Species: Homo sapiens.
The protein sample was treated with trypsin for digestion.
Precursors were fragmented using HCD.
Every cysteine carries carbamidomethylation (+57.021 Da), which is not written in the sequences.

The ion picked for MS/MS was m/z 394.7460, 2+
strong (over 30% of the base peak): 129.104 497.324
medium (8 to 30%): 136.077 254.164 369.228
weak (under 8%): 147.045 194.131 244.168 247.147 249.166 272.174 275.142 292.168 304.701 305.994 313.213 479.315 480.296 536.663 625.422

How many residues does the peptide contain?
6 residues.

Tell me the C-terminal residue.
Lysine, symbol K.

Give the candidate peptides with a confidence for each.
1. YKPRPK	highly likely

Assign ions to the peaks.
129.104 y1-H2O, 136.077 imm(Y), 244.168 y2, 249.166 y4++, 254.164 internal-PR, 275.142 b2-NH3, 292.168 b2, 304.701 y5-NH3++, 313.213 y5++, 479.315 y4-H2O, 480.296 y4-NH3, 497.324 y4, 625.422 y5

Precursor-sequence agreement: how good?
The calculated m/z comes out at 394.7425, for an error of +8.9 ppm.

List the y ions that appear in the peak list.
y2, y4 and y5.

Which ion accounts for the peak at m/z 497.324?
m/z 497.324 is due to y4, that is, the last 4 residues (PRPK), charge 1+.